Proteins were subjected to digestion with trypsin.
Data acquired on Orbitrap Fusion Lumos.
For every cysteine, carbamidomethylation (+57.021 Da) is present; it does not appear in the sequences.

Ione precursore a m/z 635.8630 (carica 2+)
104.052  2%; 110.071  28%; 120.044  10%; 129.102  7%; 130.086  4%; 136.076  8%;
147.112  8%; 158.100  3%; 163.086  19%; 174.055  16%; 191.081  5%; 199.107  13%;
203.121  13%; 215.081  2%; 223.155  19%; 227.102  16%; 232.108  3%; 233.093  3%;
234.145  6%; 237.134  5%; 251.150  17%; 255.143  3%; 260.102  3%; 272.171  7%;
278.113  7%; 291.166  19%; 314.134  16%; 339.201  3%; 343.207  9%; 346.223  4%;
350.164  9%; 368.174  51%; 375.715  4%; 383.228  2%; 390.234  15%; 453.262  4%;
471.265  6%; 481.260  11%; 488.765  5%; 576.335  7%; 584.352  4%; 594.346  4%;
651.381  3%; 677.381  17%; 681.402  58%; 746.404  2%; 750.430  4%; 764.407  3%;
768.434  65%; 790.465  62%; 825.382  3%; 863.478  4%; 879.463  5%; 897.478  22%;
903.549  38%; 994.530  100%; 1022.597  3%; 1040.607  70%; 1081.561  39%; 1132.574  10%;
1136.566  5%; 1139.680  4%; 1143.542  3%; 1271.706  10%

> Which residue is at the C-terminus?
K = lysine.

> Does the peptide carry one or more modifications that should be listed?
No, nothing to report.

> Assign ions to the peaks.
104.052 [immonium M], 110.071 [immonium H], 129.102 [y1-H2O], 130.086 [y1-NH3], 147.112 [y1], 203.121 [a2], 223.155 [internal HI-CO], 234.145 [y2], 237.134 [internal VH], 251.150 [internal HI], 291.166 [y3], 350.164 [b3-H2O], 368.174 [b3], 390.234 [y4], 453.262 [a4], 481.260 [b4], 576.335 [y6], 594.346 [b5], 677.381 [y7], 764.407 [b7-H2O], 790.465 [y8], 863.478 [b8-H2O], 903.549 [y9], 1022.597 [y10-H2O], 1040.607 [y10], 1139.680 [y11]

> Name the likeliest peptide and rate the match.
MVHILTSVVGSK
Confidence: 99%
Close rivals: none in contention

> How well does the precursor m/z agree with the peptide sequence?
The m/z should be 635.8630 in theory, so the error is 0.0 ppm.